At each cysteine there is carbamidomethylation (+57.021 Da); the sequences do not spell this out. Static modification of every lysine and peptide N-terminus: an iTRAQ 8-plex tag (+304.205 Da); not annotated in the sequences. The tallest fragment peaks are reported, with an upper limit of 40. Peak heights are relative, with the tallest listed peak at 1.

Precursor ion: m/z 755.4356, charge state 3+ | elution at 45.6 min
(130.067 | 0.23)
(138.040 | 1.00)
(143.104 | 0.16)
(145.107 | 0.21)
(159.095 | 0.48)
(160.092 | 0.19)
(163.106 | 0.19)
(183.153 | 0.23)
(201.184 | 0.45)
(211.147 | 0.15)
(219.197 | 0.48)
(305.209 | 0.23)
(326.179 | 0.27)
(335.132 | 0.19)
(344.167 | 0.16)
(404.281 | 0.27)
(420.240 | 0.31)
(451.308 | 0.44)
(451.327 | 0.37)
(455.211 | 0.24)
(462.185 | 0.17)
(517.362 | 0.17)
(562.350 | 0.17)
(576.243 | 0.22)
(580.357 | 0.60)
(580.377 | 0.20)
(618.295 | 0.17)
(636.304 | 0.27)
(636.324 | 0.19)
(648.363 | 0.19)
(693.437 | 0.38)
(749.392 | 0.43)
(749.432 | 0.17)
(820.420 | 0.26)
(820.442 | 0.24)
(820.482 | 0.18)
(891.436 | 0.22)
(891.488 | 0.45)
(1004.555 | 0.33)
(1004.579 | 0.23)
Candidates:
1. DESIAALPIDELIEK - confident, 99%
Mods: only the fixed ones
Formula: C87[13C]14H170N22[15N]2O33
Error: +3.4 ppm
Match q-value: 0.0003
Order taken from the database: E2-S3, P8-L12
Ions assigned:
451.327  y_1
580.357  y_2
693.437  y_3
420.240  b_1
636.324  b_3
749.392  b_4
820.442  b_5
891.488  b_6
1004.555  b_7
562.350  y_2-H2O
618.295  b_3-H2O
749.432  precursor-H2O+++
455.211  int. PIDE

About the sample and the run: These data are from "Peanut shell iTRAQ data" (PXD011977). Origin (species): Arachis hypogaea. Cleavage enzyme: trypsin. The measurements were made on TripleTOF 5600.